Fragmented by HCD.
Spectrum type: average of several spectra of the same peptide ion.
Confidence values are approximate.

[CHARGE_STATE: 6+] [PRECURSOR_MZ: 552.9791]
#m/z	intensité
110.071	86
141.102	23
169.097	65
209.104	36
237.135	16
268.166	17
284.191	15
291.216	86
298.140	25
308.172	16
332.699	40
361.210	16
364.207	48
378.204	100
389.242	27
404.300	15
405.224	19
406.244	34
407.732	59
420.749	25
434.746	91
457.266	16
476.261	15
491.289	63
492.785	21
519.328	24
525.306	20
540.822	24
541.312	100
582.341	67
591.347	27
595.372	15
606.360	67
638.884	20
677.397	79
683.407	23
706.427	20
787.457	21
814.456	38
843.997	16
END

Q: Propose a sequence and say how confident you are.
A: [+144.1021]-LLSHC[+57.0215]LLVTLAAHLPAEFTPAVHASLDK[+144.1021]
Confidence in the match: 0.99

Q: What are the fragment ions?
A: 110.07 is imm. H | 141.10 is int. PA-28 | 169.10 is int. PA | 209.10 is int. AH | 237.14 is int. VH | 268.17 is int. PAV | 291.22 is y1 | 298.14 is int. PAE | 308.17 is int. AVH | 361.21 is y9^3 | 378.20 is b5^2 | 405.22 is int. PAVH | 406.24 is y2 | 407.73 is y6^2 | 434.75 is b6^2 | 457.27 is y7^2 | 476.26 is int. PAVHA | 491.29 is b7^2 | 492.79 is y8^2 | 519.33 is y3 | 525.31 is b13^3 | 540.82 is b8^2 | 541.31 is y9^2 | 582.34 is b9-18^2 | 591.35 is b9^2 | 595.37 is b4 | 606.36 is y4 | 638.88 is b10-18^2 | 677.40 is y5 | 683.41 is b11^2 | 787.46 is b13^2 | 814.46 is y6 | 844.00 is b14^2

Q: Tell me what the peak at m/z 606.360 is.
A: m/z 606.360 represents y4, namely the last 4 residues (SLDK), charge 1+.